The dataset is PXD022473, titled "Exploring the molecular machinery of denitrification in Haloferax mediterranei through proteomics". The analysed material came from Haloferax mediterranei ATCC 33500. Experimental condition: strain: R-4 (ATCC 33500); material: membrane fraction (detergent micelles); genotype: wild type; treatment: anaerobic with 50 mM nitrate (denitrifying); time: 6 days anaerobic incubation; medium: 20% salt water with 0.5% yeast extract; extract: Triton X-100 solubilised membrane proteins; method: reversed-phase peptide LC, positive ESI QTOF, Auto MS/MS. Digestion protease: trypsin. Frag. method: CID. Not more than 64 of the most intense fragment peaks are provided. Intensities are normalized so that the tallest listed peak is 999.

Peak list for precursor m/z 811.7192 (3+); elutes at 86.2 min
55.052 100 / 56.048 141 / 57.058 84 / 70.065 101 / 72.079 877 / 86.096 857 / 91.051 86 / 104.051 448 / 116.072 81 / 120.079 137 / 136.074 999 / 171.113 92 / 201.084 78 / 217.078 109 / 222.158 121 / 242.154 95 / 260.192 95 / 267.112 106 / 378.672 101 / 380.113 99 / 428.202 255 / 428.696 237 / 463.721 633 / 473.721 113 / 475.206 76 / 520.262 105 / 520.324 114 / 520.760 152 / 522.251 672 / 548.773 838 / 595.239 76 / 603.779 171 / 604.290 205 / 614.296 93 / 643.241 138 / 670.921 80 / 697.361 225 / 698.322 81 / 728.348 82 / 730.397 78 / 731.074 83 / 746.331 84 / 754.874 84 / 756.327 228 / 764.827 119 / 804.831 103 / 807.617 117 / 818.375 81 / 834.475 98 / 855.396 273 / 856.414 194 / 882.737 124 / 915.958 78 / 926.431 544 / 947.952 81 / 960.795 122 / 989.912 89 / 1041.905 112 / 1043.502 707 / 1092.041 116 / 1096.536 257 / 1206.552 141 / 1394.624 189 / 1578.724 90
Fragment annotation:
m/z 70.065: imm(P)
m/z 72.079: imm(V)
m/z 86.096: imm(L/I)
m/z 104.051: imm(M)
m/z 120.079: imm(F)
m/z 136.074: imm(Y)
m/z 171.113: internal-VA
m/z 378.672: b6^2
m/z 428.202: b7^2
m/z 463.721: b8^2
m/z 473.721: y8^2
m/z 520.262: b9^2
m/z 522.251: y9^2
m/z 548.773: b10^2
m/z 603.779: y10^2
m/z 614.296: b11^2
m/z 643.241: b5
m/z 756.327: b6
m/z 818.375: y7
m/z 855.396: b7
m/z 926.431: b8
m/z 1043.502: y9
m/z 1096.536: b10
m/z 1206.552: y10
m/z 1394.624: y12
m/z 1578.724: y14
Best hit: HNEDFIVAIGMYPQQLDGEEK, probability 99%
Cleavages seen: 10 of 20
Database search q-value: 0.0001
From protein: Lipoprotein (HFX_1766, I3R5G1)
Location: 181-201
Taxon: Haloferax mediterranei
Measured neutral mass: 2432.136 Da
Order not fixed by the main ion series: H1-F5, Q15-K21